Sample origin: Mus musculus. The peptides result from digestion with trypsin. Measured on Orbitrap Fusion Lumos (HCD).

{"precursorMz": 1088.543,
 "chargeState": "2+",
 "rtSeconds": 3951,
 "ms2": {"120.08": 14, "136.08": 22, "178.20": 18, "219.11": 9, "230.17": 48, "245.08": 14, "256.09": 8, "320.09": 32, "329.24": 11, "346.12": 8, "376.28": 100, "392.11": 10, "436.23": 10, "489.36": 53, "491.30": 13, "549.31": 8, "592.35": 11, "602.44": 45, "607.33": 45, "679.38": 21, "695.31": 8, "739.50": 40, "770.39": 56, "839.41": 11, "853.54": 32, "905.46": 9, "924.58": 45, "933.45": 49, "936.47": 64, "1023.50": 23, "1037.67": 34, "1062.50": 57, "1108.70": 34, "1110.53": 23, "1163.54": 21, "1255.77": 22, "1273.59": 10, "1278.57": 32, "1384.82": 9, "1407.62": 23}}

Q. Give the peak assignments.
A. {"376.28": "y_1", "489.36": "y_2", "230.17": "whole tag", "924.58": "y_6", "602.44": "y_3", "739.50": "y_4", "1037.67": "y_7", "1108.70": "y_8", "320.09": "b_3", "853.54": "y_5", "1255.77": "y_9", "120.08": "imm. F", "245.08": "int(DE)", "436.23": "int(LANH)", "1384.82": "y_10", "219.11": "int(FA)", "256.09": "b_3-64"}

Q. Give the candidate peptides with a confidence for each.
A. DGM(ox)LDDEEFALANHLIK(tmt) (99%)